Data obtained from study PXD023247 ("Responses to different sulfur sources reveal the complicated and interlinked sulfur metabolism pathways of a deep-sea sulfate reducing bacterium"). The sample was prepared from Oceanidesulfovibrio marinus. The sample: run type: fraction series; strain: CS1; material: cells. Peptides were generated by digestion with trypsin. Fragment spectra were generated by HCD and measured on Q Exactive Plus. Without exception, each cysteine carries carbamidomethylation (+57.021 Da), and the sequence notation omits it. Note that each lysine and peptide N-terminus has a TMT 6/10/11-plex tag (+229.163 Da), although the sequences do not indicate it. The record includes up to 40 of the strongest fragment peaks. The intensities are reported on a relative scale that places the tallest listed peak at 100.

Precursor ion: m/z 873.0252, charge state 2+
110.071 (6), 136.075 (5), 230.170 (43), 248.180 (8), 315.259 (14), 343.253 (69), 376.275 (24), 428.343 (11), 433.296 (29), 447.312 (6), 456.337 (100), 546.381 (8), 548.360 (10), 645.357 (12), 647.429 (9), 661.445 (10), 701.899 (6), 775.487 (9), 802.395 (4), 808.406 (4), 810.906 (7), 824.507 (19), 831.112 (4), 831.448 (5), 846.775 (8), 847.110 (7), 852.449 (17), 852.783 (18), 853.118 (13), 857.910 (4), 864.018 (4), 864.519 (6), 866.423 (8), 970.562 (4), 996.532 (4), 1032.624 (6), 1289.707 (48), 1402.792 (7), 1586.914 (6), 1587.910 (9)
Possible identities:
#1 LLPCGTVQTIGK: confident, 99%
PTMs: only the fixed ones
Molecular formula: C72[13C]8H139N17[15N]2O21S
Theoretical neutral mass: 1744.0323 Da
Error: +2.0 ppm
Cleavages seen: 8 of 11
Neutral mass: 1744.036 Da
Labelled peaks: 376.275: y1 +K | 433.296: y2 +G | 546.381: y3 +I | 647.429: y4 +T | 775.487: y5 +Q | 1032.624: y8 +GTV | 1289.707: y10 +PC | 645.357: y10 2+ | 1402.792: y11 +L | 701.899: y11 2+ | 343.253: b1 +L | 456.337: b2 +L | 970.562: b7 | 315.259: a1 | 428.343: a2 | 864.018: parent-H2O 2+ | 230.170: whole tag | 864.519: parent-H2O 2+ iso1